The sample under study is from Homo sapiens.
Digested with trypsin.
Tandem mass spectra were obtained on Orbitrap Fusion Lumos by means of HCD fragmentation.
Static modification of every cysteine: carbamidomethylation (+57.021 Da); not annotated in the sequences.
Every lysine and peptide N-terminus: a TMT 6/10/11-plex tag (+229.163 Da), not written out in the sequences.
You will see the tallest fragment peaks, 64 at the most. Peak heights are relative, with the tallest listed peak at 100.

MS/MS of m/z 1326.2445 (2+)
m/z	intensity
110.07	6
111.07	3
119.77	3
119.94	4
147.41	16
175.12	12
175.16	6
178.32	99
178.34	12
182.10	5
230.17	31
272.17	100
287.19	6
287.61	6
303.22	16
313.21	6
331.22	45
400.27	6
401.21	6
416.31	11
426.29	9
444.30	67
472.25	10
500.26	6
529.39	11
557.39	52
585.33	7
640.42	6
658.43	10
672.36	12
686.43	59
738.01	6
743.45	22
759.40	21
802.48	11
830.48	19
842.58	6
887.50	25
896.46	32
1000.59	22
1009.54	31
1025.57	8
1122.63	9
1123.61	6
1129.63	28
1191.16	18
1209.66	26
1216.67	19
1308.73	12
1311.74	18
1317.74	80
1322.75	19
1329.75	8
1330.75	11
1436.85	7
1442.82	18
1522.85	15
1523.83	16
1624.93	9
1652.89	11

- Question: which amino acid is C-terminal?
  R, that is, arginine.

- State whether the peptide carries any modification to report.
  None.

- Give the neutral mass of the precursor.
  2650.474 Da, from (m/z − 1.00728) × 2.

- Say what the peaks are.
  175.12  y1 +R
272.17  y2 +P
401.21  y3 +E
472.25  y4 +A
585.33  y5 +L
672.36  y6 +S
759.40  y7 +S
896.46  y8 +H
1009.54  y9 +I
1122.63  y10 +I
1209.66  y11 +S
1322.75  y12 +I
1522.85  y14 +SI
331.22  b1 +T
444.30  b2 +L
557.39  b3 +L
686.43  b4 +E
743.45  b5 +G
830.48  b6 +S
887.50  b7 +G
1000.59  b8 +L
1129.63  b9 +E
1216.67  b10 +S
1329.75  b11 +I
1442.82  b12 +I
426.29  b2-H2O
1311.74  b11-H2O
1624.93  b14-H2O
303.22  a1
416.31  a2
529.39  a3
658.43  a4
802.48  a6
1317.74  p-NH3^2
110.07  H immonium
230.17  whole tag
1330.75  b11 13C

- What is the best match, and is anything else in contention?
  TLLEGSGLESIISIIHSSLAEPR, probability 99%

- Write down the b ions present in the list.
  b1, b2, b3, b4, b5, b6, b7, b8, b9, b10, b11 and b12.